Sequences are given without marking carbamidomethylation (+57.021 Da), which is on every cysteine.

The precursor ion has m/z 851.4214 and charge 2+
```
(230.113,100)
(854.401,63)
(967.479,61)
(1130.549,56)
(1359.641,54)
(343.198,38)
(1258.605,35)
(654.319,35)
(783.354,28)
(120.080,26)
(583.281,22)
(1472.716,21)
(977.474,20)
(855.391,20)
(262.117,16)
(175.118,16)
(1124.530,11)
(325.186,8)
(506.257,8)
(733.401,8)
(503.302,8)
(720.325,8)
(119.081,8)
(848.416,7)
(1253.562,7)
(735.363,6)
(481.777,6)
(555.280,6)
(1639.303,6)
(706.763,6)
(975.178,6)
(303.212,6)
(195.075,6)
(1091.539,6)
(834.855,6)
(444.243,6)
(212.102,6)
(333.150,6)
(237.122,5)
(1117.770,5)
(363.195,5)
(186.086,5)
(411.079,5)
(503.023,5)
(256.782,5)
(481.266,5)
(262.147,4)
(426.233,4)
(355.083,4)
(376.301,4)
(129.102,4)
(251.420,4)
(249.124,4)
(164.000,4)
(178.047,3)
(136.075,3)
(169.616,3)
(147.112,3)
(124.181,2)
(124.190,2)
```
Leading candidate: TQITQYLAEAGYTSR
Match confidence: 99%
Modified residues: none
Mass error: -5.1 ppm
Measured neutral mass: 1700.828 Da
Residues whose order the peaks leave open: T1-Q2, G11-Y12
Matched peaks: 175.118 is y1 | 262.147 is y2 | 363.195 is y3 | 583.281 is y5 | 654.319 is y6 | 783.354 is y7 | 854.401 is y8 | 967.479 is y9 | 1130.549 is y10 | 1258.605 is y11 | 1359.641 is y12 | 1472.716 is y13 | 230.113 is b2 | 343.198 is b3 | 444.243 is b4 | 735.363 is b6 | 212.102 is b2-H2O | 325.186 is b3-H2O | 426.233 is b4-H2O | 555.280 is b5-NH3 | 506.257 is int ITQY | 136.075 is imm Y

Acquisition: Source species: Homo sapiens. Acquired with HCD fragmentation.